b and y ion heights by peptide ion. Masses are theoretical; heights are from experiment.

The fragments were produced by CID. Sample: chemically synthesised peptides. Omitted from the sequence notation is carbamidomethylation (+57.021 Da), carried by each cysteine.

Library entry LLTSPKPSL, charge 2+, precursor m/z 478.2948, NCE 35
219.134	1	y2
227.175	37	b2
316.187	10	y3
328.223	11	b3
365.211	5	y7++
369.231	2	b7++
412.747	8	b8++
415.255	7	b4
421.753	9	y8++
541.334	23	y5
628.366	14	y6
640.403	10	b6
729.414	100	y7
824.488	8	b8

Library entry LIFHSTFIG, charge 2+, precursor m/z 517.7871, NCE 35
189.123	8	y2
227.175	4	b2
336.192	2	y3
423.729	18	b7++
480.271	100	b8++
511.303	3	b4
699.382	4	b6
808.399	12	y7
846.451	57	b7

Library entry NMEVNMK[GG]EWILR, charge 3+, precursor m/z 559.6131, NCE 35
175.119	2	y1
246.091	10	b2
288.203	6	y2
294.187	2	y4++
358.708	2	y5++
375.133	6	b3
401.287	9	y3
474.202	3	b4
479.777	6	y6++
481.215	3	b7++
545.297	4	y7++
545.736	6	b8++
587.366	13	y4
588.245	5	b5
602.319	12	y8++
638.776	2	b9++
651.853	14	y9++
695.318	1	b10++
716.409	100	y5
719.285	5	b6
751.860	1	b11++
781.895	6	y11++

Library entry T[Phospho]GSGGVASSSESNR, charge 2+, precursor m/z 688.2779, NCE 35
239.043	2	b2
289.162	4	y2
326.075	3	b3
376.194	15	y3
383.096	2	b4
440.118	5	b5
505.237	16	y4
525.744	7	y11++
539.186	15	b6
569.260	9	y12++
592.269	37	y5
597.771	3	y13++
610.223	14	b7
679.301	70	y6
697.255	1	b8
766.333	70	y7
784.287	3	b9
837.370	100	y8
871.319	3	b10
936.438	18	y9
993.460	13	y10
1000.362	4	b11
1050.481	20	y11
1201.437	2	b13